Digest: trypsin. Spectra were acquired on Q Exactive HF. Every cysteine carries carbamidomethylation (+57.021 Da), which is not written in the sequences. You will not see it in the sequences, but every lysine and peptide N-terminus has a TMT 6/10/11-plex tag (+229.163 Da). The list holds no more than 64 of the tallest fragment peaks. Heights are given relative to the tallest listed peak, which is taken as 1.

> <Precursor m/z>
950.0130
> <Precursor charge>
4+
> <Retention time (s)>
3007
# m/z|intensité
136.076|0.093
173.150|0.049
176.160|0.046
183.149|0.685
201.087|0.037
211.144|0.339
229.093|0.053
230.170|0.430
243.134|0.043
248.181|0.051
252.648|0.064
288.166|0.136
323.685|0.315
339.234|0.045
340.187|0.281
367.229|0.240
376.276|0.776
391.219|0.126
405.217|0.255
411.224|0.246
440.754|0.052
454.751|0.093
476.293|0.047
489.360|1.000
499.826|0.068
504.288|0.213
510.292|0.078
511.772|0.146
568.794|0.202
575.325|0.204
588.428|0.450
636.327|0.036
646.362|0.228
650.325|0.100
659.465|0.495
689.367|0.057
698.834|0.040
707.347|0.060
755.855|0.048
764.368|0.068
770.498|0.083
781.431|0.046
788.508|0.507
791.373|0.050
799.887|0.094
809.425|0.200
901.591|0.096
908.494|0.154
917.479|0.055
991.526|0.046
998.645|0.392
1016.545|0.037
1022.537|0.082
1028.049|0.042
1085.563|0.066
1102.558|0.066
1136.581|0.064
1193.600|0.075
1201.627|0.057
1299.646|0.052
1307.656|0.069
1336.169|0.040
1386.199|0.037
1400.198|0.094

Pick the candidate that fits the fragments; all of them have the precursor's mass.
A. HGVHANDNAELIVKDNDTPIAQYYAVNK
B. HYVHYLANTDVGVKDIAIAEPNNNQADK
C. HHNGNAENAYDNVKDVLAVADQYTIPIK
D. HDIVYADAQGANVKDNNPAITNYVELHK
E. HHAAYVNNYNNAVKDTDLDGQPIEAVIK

E, i.e. HHAAYVNNYNNAVKDTDLDGQPIEAVIK.

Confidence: 99%
What each peak is: 136.076 is Imm-Y, 183.149 is internal PI-CO, 201.087 is internal EA, 211.144 is internal PI, 229.093 is internal NN, 230.170 is tag ion, 243.134 is internal IE, 252.648 is b2 2+, 288.166 is b3 2+, 323.685 is b4 2+, 339.234 is a1, 340.187 is internal PIE, 367.229 is b1, 376.276 is y1, 405.217 is b5 2+, 411.224 is internal PIEA, 454.751 is b6 2+, 476.293 is a2, 489.360 is y2, 499.826 is y7 2+, 504.288 is b2, 510.292 is internal PIEAV, 511.772 is b7 2+, 568.794 is b8 2+, 575.325 is b3, 588.428 is y3, 646.362 is b4, 650.325 is b9 2+, 659.465 is y4, 689.367 is internal KDTD, 698.834 is b10-NH3 2+, 707.347 is b10 2+, 755.855 is b11-NH3 2+, 764.368 is b11 2+, 770.498 is y5-H2O, 781.431 is a5, 788.508 is y5, 791.373 is b12-NH3 2+, 799.887 is b12 2+, 809.425 is b5, 901.591 is y6, 908.494 is b6, 998.645 is y7, 1022.537 is b7, 1028.049 is b14 2+, 1085.563 is b15 2+, 1136.581 is b8, 1193.600 is b17 2+, 1299.646 is b9, 1307.656 is b19 2+, 1336.169 is b20 2+, 1400.198 is b21 2+